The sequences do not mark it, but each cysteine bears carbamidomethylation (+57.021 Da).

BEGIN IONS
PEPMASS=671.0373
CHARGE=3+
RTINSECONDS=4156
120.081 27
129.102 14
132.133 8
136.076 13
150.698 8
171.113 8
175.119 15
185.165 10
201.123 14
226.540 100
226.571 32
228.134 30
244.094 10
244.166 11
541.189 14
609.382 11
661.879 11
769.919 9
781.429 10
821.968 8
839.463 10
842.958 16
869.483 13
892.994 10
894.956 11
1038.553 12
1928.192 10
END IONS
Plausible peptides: {"LNVFSELGIKEGDAHIIR": "probable, 90%"}
Modified residues: none | Explained intensity: 27% | Bond coverage: 5 of 17 | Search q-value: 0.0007 | Protein match: Carbonic anhydrase (FOMPIDRAFT_1029646, S8EEG7) | Precursor neutral mass: 2010.090 Da
Peak assignments:
  228.134 b2+
  120.081 F immonium
  842.958 y15++
  175.119 y1+
  609.382 y5+
  781.429 y7+
  244.094 int. GDA

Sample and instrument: The sample comes from Fomitopsis pinicola. Cleaved with trypsin. MS/MS acquired on Orbitrap Exploris 480.